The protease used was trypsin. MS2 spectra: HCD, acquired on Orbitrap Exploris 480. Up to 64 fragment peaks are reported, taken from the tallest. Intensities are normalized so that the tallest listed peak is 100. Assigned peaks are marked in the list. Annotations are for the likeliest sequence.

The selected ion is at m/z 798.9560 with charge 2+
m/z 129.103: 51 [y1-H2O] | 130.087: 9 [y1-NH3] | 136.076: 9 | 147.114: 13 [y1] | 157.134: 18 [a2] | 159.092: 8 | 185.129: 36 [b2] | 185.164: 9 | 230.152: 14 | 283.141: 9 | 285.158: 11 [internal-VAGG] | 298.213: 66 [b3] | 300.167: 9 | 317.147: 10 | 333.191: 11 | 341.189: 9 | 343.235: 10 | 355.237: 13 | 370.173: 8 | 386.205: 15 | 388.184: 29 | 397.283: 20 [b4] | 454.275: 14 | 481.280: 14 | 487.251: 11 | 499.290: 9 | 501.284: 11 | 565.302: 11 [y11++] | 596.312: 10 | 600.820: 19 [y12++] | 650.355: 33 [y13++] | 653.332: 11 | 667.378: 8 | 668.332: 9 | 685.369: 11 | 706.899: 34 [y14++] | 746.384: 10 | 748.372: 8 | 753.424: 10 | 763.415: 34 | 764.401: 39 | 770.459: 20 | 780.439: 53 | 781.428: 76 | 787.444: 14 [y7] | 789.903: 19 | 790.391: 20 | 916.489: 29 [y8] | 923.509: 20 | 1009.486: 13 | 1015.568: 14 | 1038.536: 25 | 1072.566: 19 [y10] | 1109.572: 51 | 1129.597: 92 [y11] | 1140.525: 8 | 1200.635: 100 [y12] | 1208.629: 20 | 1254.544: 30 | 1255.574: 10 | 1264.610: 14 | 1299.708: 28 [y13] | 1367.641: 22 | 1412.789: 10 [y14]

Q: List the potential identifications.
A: AILVAGGVEANEARVK
Posterior probability: 0.99

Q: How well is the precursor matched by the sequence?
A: The deviation from the calculated m/z of 798.9570 is -1.3 ppm.

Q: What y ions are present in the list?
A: y1, y7, y8, y10, y11, y12, y13 and y14.

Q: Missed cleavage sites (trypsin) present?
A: 1, after R14.